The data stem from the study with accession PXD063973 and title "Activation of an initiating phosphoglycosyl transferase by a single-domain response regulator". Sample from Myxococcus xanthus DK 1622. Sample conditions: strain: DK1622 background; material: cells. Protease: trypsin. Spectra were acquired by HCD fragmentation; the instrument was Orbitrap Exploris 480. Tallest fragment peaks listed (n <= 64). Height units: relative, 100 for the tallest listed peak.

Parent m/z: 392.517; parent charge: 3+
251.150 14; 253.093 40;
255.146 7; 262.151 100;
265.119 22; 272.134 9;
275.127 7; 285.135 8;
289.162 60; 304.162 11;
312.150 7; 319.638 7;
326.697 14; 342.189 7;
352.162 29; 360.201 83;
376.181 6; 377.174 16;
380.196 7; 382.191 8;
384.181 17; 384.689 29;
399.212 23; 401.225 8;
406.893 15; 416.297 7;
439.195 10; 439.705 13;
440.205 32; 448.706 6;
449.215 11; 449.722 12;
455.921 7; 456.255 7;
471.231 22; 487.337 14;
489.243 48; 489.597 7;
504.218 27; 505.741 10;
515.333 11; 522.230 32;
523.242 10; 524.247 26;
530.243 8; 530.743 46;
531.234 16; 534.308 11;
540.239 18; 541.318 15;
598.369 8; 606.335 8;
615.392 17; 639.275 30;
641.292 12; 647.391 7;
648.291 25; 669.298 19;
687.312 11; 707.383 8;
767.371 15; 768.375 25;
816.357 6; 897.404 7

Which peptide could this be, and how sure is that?
DHVSTFEAGGR
Confidence in the match: 90%
Lower-ranked matches: none in contention

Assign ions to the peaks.
253.09,b2
272.13,y3-NH3
289.16,y3
342.19,y4-H2O
352.16,b3
360.20,y4
439.20,b4
471.23,y5-H2O
489.24,y5
522.23,b5-H2O
540.24,b5
669.30,b6-H2O
687.31,b6
816.36,b7

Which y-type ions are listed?
y3, y4 and y5.